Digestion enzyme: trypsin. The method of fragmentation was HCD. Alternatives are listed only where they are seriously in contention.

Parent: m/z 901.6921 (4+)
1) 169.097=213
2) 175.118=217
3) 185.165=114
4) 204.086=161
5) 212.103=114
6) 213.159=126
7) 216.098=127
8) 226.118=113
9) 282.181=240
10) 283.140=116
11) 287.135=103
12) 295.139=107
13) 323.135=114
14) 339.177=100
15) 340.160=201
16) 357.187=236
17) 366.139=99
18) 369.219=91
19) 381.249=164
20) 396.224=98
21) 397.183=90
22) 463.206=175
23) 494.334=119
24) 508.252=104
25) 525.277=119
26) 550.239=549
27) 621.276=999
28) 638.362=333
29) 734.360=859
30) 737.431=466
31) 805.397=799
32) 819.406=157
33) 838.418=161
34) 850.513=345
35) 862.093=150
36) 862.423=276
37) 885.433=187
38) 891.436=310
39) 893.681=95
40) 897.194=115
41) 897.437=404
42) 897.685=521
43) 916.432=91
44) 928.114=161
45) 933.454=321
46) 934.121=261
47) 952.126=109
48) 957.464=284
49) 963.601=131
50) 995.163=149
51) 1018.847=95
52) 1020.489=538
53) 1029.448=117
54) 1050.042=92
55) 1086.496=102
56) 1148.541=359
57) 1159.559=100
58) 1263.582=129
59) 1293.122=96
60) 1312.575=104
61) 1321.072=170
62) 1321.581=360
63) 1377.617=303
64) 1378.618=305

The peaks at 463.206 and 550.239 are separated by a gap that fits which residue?
The residue matching the gap of 87.033 is serine (S), residue mass 87.032.

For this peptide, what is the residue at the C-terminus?
Residue: arginine (R).

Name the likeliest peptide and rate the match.
KNNPAIVIIGNNGQIHYDHQNDGASQALASC(cam)QR
How sure: 99%

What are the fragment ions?
mz,ion
175.118,y1
463.206,y3
550.239,y4
621.276,y5
734.360,y6
805.397,y7
933.454,y8
1020.489,y9
1148.541,y11
1263.582,y12
1377.617,y13
1029.448,y18^2
1321.072,y24^2
357.187,b3
525.277,b5
638.362,b6
737.431,b7
369.219,b7^2
850.513,b8
963.601,b9
1050.042,b19^2
819.406,b22^3
838.418,b23^3
862.093,b24^3
957.464,b27^3
995.163,b28^3
1018.847,b29^3
916.432,y8-NH3
1312.575,y24-NH3^2
226.118,b2-NH3
339.177,b3-H2O
340.160,b3-NH3
508.252,b5-NH3
897.194,precursor-H2O^4
897.437,precursor-NH3^4
169.097,internal-PA
185.165,internal-IV-CO
212.103,internal-NP
213.159,internal-IV
216.098,internal-SQ
282.181,internal-PAI
283.140,internal-NPA
287.135,internal-ASQ
381.249,internal-PAIV
396.224,internal-NPAI
397.183,internal-NNPA
494.334,internal-PAIVI
862.423,b24^3 isotope
897.685,precursor-NH3^4 isotope
1321.581,y24^2 isotope
1378.618,y13 isotope

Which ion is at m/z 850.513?
At m/z 850.513 the ion is b8, which denotes the first 8 residues (KNNPAIVI), charge 1+.

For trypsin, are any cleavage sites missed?
1 (after K1).